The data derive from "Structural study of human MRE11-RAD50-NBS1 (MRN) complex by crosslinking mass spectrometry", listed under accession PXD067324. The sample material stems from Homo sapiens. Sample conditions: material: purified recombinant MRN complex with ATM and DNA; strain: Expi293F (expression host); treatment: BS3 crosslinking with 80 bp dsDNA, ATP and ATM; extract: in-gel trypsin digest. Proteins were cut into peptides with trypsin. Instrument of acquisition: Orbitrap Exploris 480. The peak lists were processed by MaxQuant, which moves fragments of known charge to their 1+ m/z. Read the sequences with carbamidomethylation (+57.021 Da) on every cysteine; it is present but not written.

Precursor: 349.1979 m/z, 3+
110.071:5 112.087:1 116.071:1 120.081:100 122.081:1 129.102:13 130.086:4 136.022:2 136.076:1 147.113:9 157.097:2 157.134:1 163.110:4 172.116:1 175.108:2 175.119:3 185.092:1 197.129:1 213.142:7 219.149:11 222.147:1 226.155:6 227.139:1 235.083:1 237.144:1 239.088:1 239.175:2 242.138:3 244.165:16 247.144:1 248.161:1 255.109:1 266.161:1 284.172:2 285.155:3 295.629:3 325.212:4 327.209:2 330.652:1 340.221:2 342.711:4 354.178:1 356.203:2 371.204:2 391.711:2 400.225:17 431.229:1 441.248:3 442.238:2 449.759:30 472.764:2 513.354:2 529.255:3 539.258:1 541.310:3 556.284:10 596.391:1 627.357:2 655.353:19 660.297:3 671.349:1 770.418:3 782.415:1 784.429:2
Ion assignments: y1 147.113, y2 244.165, y6(2+) 342.711, y7(2+) 400.225, y8(2+) 449.759, b2 247.144, y1-18 129.102, y1-17 130.086, y2-18 226.155, y2-17 227.139, y7-17 782.415, y7-17(2+) 391.711, y8-17(2+) 441.248, b6-17 671.349, a2 219.149, internal VAN 285.155, internal VDR 371.204, internal DRVA 442.238, R-17 immonium 112.087, F immonium 120.081
Putative peptide: FVDRVANPK (99%)
PTMs: none; Monoisotopic mass: 1044.5716 Da; Intensity explained: 66%